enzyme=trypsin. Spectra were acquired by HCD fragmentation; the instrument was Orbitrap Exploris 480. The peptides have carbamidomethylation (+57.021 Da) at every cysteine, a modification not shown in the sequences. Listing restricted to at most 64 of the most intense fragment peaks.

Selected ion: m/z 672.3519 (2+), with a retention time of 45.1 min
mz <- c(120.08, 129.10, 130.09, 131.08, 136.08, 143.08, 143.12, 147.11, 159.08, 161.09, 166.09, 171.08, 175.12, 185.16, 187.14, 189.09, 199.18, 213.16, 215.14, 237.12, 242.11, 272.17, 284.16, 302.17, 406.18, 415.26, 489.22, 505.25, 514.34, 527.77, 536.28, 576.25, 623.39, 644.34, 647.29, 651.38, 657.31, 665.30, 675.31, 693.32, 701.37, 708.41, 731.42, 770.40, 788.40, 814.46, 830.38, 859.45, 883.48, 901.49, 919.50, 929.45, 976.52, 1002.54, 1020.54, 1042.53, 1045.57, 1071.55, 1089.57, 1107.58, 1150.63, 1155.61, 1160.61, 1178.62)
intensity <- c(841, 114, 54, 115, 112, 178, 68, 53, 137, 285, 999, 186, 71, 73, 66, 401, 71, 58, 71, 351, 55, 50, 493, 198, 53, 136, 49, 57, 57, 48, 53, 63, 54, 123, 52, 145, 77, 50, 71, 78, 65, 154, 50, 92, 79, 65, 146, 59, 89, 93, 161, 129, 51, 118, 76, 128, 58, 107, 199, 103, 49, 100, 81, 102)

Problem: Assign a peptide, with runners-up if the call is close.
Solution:
* STLIVHGPNTSAF	0.99

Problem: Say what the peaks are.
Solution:
immonium F 120.08
int SA-CO 131.08
int SA 159.08
a2 161.09
y1 166.09
b2-H2O 171.08
int IV-CO 185.16
int TL-CO 187.14
b2 189.09
int IV 213.16
int TL 215.14
y2 237.12
b3-H2O 284.16
b3 302.17
int HGPN 406.18
b4 415.26
a6 623.39
b6 651.38
y7-H2O 675.31
y7 693.32
b7 708.41
y8 830.38
b9-H2O 901.49
b9 919.50
y9 929.45
b10-H2O 1002.54
b10 1020.54
y10 1042.53
b11-H2O 1089.57
b11 1107.58
y11 1155.61
b12-H2O 1160.61
b12 1178.62

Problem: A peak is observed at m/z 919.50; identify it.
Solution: The identity of the m/z 919.50 peak is b9: the first 9 residues (STLIVHGPN), charge 1+.

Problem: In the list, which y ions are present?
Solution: y1, y2, y7, y8, y9, y10 and y11.